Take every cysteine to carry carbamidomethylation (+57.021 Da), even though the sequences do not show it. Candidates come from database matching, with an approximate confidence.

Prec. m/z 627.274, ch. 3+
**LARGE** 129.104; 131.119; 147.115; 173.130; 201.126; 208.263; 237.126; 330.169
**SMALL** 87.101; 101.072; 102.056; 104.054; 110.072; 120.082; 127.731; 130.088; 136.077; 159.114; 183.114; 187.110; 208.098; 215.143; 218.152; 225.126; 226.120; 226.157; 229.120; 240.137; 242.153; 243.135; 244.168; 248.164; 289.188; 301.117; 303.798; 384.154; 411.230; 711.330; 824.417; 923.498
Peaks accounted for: no assignments
Likeliest peptide: no peptide assigned

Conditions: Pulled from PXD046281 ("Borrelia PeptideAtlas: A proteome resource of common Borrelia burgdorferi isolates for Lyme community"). Sample from Borreliella burgdorferi. Conditions of this sample: strain: B31; time: stationary phase; method: Q Exactive.